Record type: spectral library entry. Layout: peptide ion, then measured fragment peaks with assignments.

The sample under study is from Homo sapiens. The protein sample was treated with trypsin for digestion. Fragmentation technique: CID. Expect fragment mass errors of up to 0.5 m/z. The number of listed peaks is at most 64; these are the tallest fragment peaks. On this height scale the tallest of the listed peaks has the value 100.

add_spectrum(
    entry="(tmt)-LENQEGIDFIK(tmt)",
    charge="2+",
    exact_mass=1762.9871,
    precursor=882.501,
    peakList={
    343.2: (11.7, "b1"),
    376.2: (50.0, "y1"),
    377.3: (13.5, "y1 isotope"),
    472.3: (20.4, "b2 or y2-NH3"),
    473.2: 10.8,
    489.2: (14.0, "y2"),
    491.1: 7.0,
    515.3: 7.6,
    539.2: 7.1,
    540.2: 8.5,
    586.1: (9.6, "b3"),
    636.3: (92.5, "y3"),
    637.5: 67.7,
    671.5: 6.7,
    689.3: 12.8,
    714.3: (13.9, "b4"),
    715.2: 9.1,
    751.3: (21.7, "y4"),
    752.3: 18.4,
    782.3: 7.2,
    783.3: 7.2,
    784.4: 12.0,
    804.1: 17.5,
    834.3: 8.9,
    839.3: 6.6,
    843.3: (25.3, "b5"),
    844.4: 23.0,
    851.1: 26.7,
    861.1: 9.3,
    862.2: 10.0,
    864.5: (6.8, "y5"),
    865.4: 22.9,
    866.8: 9.1,
    869.4: 7.0,
    874.2: (74.2, "prec-NH3 2+"),
    901.3: 7.8,
    921.4: (21.6, "y6"),
    922.6: 29.5,
    982.3: 7.0,
    1013.4: (12.2, "b7"),
    1014.5: 15.4,
    1032.4: (7.8, "y7-H2O"),
    1050.5: (8.2, "y7"),
    1051.8: 12.8,
    1076.4: 10.9,
    1128.4: (41.7, "b8"),
    1129.5: 100.0,
    1130.8: 7.4,
    1162.7: 7.8,
    1250.6: 9.5,
    1275.6: (9.2, "b9"),
    1276.6: 15.6,
    1293.6: 18.1,
    1388.6: (7.2, "b10"),
    1389.7: 29.3,
    1390.6: 8.7,
    1422.7: 14.9,
    1535.8: 14.3,
    1589.9: 7.6,
    1606.8: 18.9,
    1607.9: 39.9,
    1608.9: 29.9,
    1609.8: 21.1,
    1610.9: 16.1
}
)
Assignment confidence: 0.99

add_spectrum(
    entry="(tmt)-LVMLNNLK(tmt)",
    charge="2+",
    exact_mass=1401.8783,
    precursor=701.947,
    peakList={
    230.2: 33.1,
    315.3: (17.0, "a1"),
    343.2: (48.1, "b1"),
    376.2: (66.6, "y1"),
    377.1: (11.3, "y1 isotope"),
    414.3: (8.5, "a2"),
    442.3: (48.8, "b2"),
    489.3: (23.1, "y2"),
    492.9: 7.4,
    546.3: 20.8,
    562.3: 17.7,
    573.3: (44.8, "b3"),
    586.5: 9.0,
    587.4: 7.6,
    603.2: (21.6, "y3"),
    614.9: 9.7,
    624.0: 7.0,
    638.3: 8.6,
    643.5: 5.7,
    648.4: 36.9,
    651.3: 6.4,
    652.6: 12.7,
    657.3: 9.7,
    658.4: (11.3, "a4"),
    661.3: 9.1,
    666.0: 19.2,
    669.8: 17.0,
    671.1: 5.8,
    675.3: 14.1,
    676.6: 5.6,
    679.6: 21.7,
    681.2: 7.0,
    683.3: 21.6,
    684.2: 18.4,
    685.1: 12.8,
    686.7: 45.6,
    690.4: 33.3,
    693.2: (100.0, "prec-H2O 2+"),
    715.4: 9.3,
    717.3: (37.7, "y4"),
    722.7: 9.8,
    772.1: 24.5,
    774.3: 5.8,
    788.3: 7.3,
    794.3: 6.6,
    800.4: (18.1, "b5"),
    830.6: (44.6, "y5"),
    865.0: 32.5,
    876.2: 23.6,
    914.3: (16.6, "b6"),
    915.6: 6.8,
    961.5: (57.2, "y6"),
    962.5: (11.5, "y6 isotope"),
    1027.6: (25.2, "b7"),
    1045.4: 6.8,
    1060.7: (58.5, "y7"),
    1120.4: 7.0,
    1173.6: 11.9,
    1228.5: 6.6,
    1244.7: 18.8,
    1245.6: 31.3,
    1246.6: 28.2,
    1247.6: 17.9,
    1248.6: 9.7
}
)
Assignment confidence: 0.99